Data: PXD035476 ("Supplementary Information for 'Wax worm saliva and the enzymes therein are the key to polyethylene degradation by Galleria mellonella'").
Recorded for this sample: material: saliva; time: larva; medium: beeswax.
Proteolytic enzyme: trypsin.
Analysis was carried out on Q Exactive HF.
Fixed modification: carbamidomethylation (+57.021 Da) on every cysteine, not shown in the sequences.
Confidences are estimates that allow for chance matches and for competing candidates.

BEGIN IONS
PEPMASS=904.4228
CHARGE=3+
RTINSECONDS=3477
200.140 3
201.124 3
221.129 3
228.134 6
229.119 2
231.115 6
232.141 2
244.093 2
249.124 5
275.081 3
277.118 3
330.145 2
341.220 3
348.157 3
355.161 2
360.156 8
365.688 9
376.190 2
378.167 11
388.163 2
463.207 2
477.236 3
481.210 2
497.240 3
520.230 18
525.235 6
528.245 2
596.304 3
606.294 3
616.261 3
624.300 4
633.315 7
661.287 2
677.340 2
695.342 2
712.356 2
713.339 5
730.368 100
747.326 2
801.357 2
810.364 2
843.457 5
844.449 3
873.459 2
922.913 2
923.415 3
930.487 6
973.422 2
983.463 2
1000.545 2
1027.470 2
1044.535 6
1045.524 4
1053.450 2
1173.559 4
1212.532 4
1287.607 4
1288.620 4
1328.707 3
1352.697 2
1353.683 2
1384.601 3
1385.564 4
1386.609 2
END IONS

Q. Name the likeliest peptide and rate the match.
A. FTEFVADGGLNCLNENSIPIGGCAR
Assignment confidence: almost certain
Other contenders: none in contention

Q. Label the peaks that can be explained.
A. y4 (463.207) | y5 (520.230) | y6 (633.315) | y7 (730.368) | y7(2+) (365.688) | y8 (843.457) | y9 (930.487) | y10 (1044.535) | y11 (1173.559) | y12 (1287.607) | b2 (249.124) | b3 (378.167) | b4 (525.235) | b5 (624.300) | b6 (695.342) | b7 (810.364) | y7-17 (713.339) | b2-18 (231.115) | b3-18 (360.156) | b5-18 (606.294) | b6-18 (677.340) | a2 (221.129) | a4 (497.240) | int(LN-28) (200.140) | int(SI) (201.124) | int(LN) (228.134) | int(NE) (244.093) | int(NC) (275.081) | int(EF) (277.118) | int(EFV) (376.190) | int(LNC) (388.163) | int(TEFV) (477.236) | y12 isotope (1288.620)

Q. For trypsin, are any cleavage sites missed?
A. Zero missed sites.